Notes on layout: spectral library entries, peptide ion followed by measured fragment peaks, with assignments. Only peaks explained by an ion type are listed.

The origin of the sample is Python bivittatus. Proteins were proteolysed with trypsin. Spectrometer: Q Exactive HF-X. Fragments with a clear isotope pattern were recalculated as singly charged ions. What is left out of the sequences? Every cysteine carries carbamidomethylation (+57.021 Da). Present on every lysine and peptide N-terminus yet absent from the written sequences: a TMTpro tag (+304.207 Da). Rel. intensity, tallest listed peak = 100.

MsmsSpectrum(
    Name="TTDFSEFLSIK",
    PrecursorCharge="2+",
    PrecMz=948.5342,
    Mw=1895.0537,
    mz=np.array([120.081,305.214,406.262,451.320,564.404,622.337,651.436,764.520,769.405,856.436,911.589,985.480,986.482,1104.554,1127.664,1132.548,1274.732,1314.652]),
    height=np.array([17,33,25,100,23,54,54,19,19,16,8,20,24,10,10,45,16,23]),
    ann=["Imm-F","tag ion","b1","y1","y2","b3","y3","y4","b4","b5","y5","b6","b6 13C","a7","y7","b7","y8","b9-H2O"]
)
Match confidence: 99%

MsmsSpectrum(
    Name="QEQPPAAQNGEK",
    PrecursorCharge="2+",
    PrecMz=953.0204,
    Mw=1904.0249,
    mz=np.array([305.214,405.278,433.273,451.320,534.321,562.316,579.289,637.384,662.379,690.374,751.427,787.427,862.459,879.484,950.522,955.515,956.519,1021.562,1026.555,1118.612,1154.612,1198.641,1215.665,1326.700,1454.723,1472.760]),
    height=np.array([7,5,19,16,4,25,3,11,14,65,12,6,4,8,11,4,4,4,7,18,5,10,100,7,4,4]),
    ann=["tag ion","a1","b1","y1","a2","b2","internal PPAAQN","y3","a3","b3","y4","b4","y5-NH3","y5","y6","b6","b6 13C","y7","b7","y8","b8","y9-NH3","y9","y10-NH3","b11","y11"]
)
Match confidence: 99%

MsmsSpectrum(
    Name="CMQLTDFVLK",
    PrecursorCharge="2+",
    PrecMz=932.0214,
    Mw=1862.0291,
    mz=np.array([120.081,305.214,451.320,465.245,564.404,596.285,663.472,724.344,810.541,837.428,1026.616,1053.502,1139.698,1200.570]),
    height=np.array([19,51,100,39,51,18,18,47,37,32,25,70,13,47]),
    ann=["Imm-F","tag ion","y1","b1","y2","b2","y3","b3","y4","b4","y6","b6","y7","b7"]
)
Match confidence: 99%